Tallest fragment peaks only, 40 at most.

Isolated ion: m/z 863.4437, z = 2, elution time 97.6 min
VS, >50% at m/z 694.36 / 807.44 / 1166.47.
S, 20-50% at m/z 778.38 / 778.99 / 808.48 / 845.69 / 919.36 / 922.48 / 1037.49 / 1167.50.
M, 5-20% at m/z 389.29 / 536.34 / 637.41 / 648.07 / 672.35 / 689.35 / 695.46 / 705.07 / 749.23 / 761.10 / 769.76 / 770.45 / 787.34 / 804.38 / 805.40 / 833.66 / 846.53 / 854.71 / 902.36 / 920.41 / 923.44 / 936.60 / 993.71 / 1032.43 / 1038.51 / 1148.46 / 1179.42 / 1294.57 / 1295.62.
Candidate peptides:
1) AVFNKEDDIGTFTIR - 0.99
Formula: C77H120N20O25 | Theoretical neutral mass: 1724.8733 Da | Mass error: -0.3 ppm | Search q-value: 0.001 | From protein: Phenylcoumaran benzylic ether reductase Betv6 (KIW84_050533, A0A9D5ACK1) | Position in protein: 188-202 | Neutral mass: 1724.873 Da | Order not shown by the fragments: A1-V2, T13-R15
Peak annotations:
y3	389.29
y4	536.34
y5	637.41
y6	694.36
y7	807.44
y8	922.48
y9	1037.49
y10	1166.47
y11	1294.57
y11^2	648.07
y12^2	705.07
y13^2	778.38
b6	689.35
b7	804.38
b8	919.36
b9	1032.43
y10-H2O	1148.46
b6-NH3	672.35
b7-NH3	787.34
b8-NH3	902.36
precursor-H2O^2	854.71
y6 iso1	695.46
b7 iso1	805.40
y7 iso1	808.48
b8 iso1	920.41
y8 iso1	923.44
y9 iso1	1038.51
y10 iso1	1167.50
y11 iso1	1295.62

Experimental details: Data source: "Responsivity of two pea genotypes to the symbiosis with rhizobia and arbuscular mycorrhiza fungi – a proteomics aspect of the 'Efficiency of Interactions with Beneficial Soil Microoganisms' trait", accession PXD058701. The specimen is from Lathyrus oleraceus. The sample: strain: k-8274 (cv. Vendevil, highly responsive); material: root; treatment: Rhizobium leguminosarum bv. viciae RCAM 1026 + arbuscular mycorrhizal fungi; time: 4 weeks growth; medium: non-sterile soil. The peptides result from digestion with trypsin. MS2 spectra: CID, acquired on LTQ Orbitrap. The fragment scans are low resolution (about ±0.5 m/z).